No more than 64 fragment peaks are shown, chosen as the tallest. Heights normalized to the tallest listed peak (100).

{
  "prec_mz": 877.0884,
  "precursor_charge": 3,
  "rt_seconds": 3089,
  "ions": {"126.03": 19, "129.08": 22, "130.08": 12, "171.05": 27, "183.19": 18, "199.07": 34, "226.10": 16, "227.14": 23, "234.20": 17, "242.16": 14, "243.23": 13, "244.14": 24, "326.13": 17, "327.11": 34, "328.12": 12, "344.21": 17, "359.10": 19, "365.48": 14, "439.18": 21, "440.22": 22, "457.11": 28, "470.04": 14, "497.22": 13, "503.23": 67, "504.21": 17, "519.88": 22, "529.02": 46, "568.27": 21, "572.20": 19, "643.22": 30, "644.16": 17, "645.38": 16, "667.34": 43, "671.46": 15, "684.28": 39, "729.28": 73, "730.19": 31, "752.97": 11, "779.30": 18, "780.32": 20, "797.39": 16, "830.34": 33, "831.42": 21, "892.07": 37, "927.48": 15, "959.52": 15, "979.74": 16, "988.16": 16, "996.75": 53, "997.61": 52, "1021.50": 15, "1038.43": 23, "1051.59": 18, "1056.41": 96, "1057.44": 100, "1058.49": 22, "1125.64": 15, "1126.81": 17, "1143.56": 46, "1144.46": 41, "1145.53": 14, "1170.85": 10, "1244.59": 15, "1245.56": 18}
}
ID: QSQIQVIEDGADTTSPETPEPTASK
Estimated probability: 99%
Chemical formula: C109H177N29O46
Calculated monoisotopic mass: 2628.2402 Da
Explained intensity: 43%
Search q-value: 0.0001
Observed mass: 2628.243 Da
Fragment ions:
ion	m/z
y10	1056.41
y7	729.28
y5	503.23
y11 or y22²⁺	1143.56
b6	684.28
y8	830.34
y7 isotope	730.19
b12²⁺	643.22
b4	457.11
y10-H2O	1038.43
b4-NH3	440.22
y1-H2O	129.08
y8 isotope	831.42
b4-H2O	439.18
b5-NH3	568.27
b7-NH3	780.32
y11²⁺	572.20
y5 isotope	504.21
y2	234.20
b3	344.21
b3-H2O	326.13
b7	797.39
y9	959.52
y12	1244.59

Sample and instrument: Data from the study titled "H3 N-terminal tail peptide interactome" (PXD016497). Sample species: Xenopus laevis. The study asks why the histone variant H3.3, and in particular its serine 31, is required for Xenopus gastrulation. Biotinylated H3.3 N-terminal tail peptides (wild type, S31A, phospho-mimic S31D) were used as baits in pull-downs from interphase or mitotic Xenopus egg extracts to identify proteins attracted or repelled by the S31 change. Experimental condition: material: egg extract; extract: biotinylated H3.3 N-terminal tail peptide pull-down, streptavidin beads. Peptides were produced with trypsin as the protease. Measured on Orbitrap Fusion (HCD). Expect fragment mass errors of up to 0.5 m/z.